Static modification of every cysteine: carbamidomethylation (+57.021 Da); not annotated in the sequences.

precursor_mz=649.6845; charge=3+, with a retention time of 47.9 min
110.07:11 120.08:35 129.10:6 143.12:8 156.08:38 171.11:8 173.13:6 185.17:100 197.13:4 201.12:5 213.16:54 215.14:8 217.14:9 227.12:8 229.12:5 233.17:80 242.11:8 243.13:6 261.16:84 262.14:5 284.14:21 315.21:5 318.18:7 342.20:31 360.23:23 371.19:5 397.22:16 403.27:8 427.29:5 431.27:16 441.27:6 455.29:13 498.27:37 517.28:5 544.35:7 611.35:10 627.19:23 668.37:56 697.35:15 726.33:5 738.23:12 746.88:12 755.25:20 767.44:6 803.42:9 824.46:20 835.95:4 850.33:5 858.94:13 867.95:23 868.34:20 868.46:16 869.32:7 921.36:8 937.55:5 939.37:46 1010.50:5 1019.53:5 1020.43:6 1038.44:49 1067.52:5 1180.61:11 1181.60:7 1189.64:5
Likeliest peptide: LVEIVGM[Oxidation]HDLGVGITLGAH
Estimated probability: 99%
Alternative assignments: none in contention
Modified residues: oxidation on M7
Monoisotopic mass: 1946.0295 Da
Matched intensity: 52%
Bond coverage: 15 of 18
Protein: Very long-chain specific acyl-CoA dehydrogenase, mitochondrial (ACADVL, P49748)
Protein positions: 163-181
Organism: Homo sapiens
Residues whose order the peaks leave open: L1-V2, G6-M7, H8-D9
Annotated peaks:
  110.07 immonium H
  143.12 internal LG-CO
  156.08 y1
  171.11 internal LG
  185.17 a2
  197.13 internal IT-H2O
  201.12 internal VE-CO
  213.16 b2
  215.14 internal IT
  227.12 y2
  229.12 internal VE
  243.13 internal EI
  284.14 y3
  342.20 b3
  397.22 y4
  427.29 a4
  441.27 internal VEIV
  455.29 b4
  498.27 y5
  611.35 y6
  668.37 y7
  697.35 y14^2
  746.88 y15^2
  767.44 y8
  803.42 y16^2
  824.46 y9
  835.95 y17-CH4SO^2
  858.94 y17-H2O^2
  867.95 y17^2
  937.55 y10
  1010.50 b9
  1180.61 b11
  1189.64 y12

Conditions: In terms of species, the sample is from Homo sapiens. Fragmentation was done with HCD.